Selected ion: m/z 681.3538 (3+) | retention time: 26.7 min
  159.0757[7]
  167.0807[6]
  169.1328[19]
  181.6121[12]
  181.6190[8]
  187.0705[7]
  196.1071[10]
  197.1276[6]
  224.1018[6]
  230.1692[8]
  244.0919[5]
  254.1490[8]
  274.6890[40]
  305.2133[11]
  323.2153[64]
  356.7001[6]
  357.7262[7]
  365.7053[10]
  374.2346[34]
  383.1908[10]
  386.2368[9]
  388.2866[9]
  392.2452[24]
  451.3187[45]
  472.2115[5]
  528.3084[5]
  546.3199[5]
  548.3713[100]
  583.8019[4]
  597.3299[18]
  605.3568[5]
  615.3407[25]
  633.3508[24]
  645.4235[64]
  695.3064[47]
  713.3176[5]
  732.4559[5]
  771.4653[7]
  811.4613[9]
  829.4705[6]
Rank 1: [TMTpro]-SPGSPVGEGTGS[Phospho]PPK[TMTpro] (confidence 75%) or [TMTpro]-S[Phospho]PGSPVGEGTGSPPK[TMTpro] (confidence 10%) or [TMTpro]-SPGSPVGEGT[Phospho]GSPPK[TMTpro] (confidence 5%)
The site of the modification is ambiguous.
Protein: Alpha-adducin (ADD1, P35611)
Residues: 355-369
Protein's organism: Homo sapiens
Observed mass: 2041.040 Da
Assigned peaks, taking the likeliest candidate:
159.0757  internal-GT
169.1328  internal-PV-CO
187.0705  internal-GE
197.1276  internal-PV
244.0919  internal-GEG
254.1490  internal-PVG
274.6890  y2²⁺
305.2133  whole tag
323.2153  y3²⁺
357.7262  y4-H3PO4²⁺
383.1908  internal-PVGE
386.2368  y5-H3PO4²⁺
392.2452  b1
451.3187  y1
528.3084  b3-H2O
546.3199  b3
548.3713  y2
605.3568  a4
615.3407  b4-H2O
633.3508  b4
645.4235  y3
771.4653  y5-H3PO4
811.4613  b6-H2O
829.4705  b6

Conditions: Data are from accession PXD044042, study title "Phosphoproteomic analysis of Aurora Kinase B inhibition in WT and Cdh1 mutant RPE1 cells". Species sampled: Homo sapiens. Digestion of the proteins employed trypsin. These are HCD spectra acquired on Orbitrap Eclipse.